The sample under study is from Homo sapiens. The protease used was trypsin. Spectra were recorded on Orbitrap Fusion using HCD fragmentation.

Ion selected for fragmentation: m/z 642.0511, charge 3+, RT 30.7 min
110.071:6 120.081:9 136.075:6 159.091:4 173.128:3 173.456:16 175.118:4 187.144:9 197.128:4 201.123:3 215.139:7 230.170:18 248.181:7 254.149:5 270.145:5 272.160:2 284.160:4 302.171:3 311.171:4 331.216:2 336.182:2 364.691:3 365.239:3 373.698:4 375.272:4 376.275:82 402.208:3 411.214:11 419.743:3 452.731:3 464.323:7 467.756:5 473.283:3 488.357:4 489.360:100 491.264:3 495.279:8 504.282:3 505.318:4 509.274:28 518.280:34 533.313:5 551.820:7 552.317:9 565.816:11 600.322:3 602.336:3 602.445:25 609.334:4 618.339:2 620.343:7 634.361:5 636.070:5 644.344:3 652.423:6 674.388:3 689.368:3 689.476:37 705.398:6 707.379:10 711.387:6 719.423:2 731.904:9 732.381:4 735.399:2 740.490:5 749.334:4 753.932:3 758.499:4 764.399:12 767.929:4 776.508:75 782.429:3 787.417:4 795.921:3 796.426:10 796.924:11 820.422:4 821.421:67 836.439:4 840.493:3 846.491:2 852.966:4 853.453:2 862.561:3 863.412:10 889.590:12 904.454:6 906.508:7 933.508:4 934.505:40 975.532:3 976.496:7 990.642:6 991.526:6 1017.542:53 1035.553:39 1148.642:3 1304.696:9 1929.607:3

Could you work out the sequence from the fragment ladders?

With m/z 642.0511 and charge 3+, the precursor has a neutral mass of 1923.131 Da.

y series, C-terminal residue first, counted from water plus a proton (19.018):
y1 376.275: +357.257 = K(+229.16)
y2 489.360: +113.085 = L/I
y3 602.445: +113.085 = L/I
y4 689.476: +87.031 = S
y5 776.508: +87.032 = S
y6 889.590: +113.082 = L/I
y7 990.642: +101.052 = T
Last y -> MH+ (whole peptide): 933.50 = an unresolved gap

Take a proton (1.007) as the start and read the b series from the N-terminus:
b1 331.216: +330.209 = T with the terminal +229.16
b3 533.313: +202.097 = possibly A + M, or T + T
b4 620.343: +87.030 = S
b5 707.379: +87.036 = S
b6 764.399: +57.020 = G
b7 821.421: +57.022 = G
b8 934.505: +113.084 = L/I
b9 1035.553: +101.048 = T
b10 1148.642: +113.089 = L/I

From these steps alone: [TMT6plex]-T{202.097}SSGGLTLSSLLK[TMT6plex]. Read L as L or I.

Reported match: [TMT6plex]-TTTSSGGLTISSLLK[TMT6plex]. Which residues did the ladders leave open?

The gap of 202.097 is TT, calculated 202.095.
Whole peptide: calculated 1923.129 Da, measured 1923.131.

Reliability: very strong, 99%
Labelled peaks: 173.128 is internal IS-28, 187.144 is internal LT-28, 197.128 is internal LT-18, 201.123 is internal IS, 215.139 is internal LT, 230.170 is whole tag, 254.149 is internal GLT-18, 272.160 is internal GLT, 284.160 is internal TIS-18, 302.171 is internal TIS, 331.216 is b1, 376.275 is y1, 489.360 is y2, 505.318 is a3, 533.313 is b3, 602.336 is b4-18, 602.445 is y3, 620.343 is b4, 689.368 is b5-18, 689.476 is y4, 707.379 is b5, 758.499 is y5-18, 764.399 is b6, 776.508 is y5, 821.421 is b7, 889.590 is y6, 906.508 is a8, 934.505 is b8, 990.642 is y7, 1017.542 is b9-18, 1035.553 is b9, 1148.642 is b10, 1304.696 is b12-18